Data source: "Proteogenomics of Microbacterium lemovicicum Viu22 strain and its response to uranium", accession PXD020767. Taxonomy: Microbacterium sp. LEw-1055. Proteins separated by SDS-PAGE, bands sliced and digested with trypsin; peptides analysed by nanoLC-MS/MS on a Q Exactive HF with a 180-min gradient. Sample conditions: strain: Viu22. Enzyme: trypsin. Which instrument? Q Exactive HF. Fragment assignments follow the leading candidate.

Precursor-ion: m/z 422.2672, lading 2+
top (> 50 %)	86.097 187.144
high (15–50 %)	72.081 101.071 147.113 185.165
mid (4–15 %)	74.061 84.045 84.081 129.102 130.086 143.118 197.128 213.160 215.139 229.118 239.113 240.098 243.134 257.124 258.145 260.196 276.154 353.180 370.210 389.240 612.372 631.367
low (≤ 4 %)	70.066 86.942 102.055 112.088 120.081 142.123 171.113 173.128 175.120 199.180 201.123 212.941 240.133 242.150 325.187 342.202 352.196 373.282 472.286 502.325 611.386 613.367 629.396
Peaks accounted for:
147.113	y1 +K
260.196	y2 +L
373.282	y3 +L
629.396	y5 +QQ
215.139	b2 +TL
129.102	y1-H2O
130.086	y1-NH3
612.372	y5-NH3
197.128	b2-H2O
325.187	b3-H2O
74.061	a1
187.144	a2
242.150	int LQ
257.124	int QQ
370.210	int LQQ
84.045	Q-NH3 immonium
84.081	K-NH3 immonium
86.097	L/I immonium
101.071	Q immonium
Candidate sequences:
- TLQQLLK: 95%
Molecular formula: C38H70N10O11
Mass error: -3.2 ppm
Cleavages seen: 4 of 6
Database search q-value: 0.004
From protein: Transcription elongation factor GreA (greA, A0A147F4D5)
Residues: 68-74
Order not fixed by the main ion series: T1-L2
Apparently also in the isolation window: LVEILEK (2+), giving b2 213.160, y2 276.154, b3 342.202, y3 389.240, y4 502.325, y5 631.367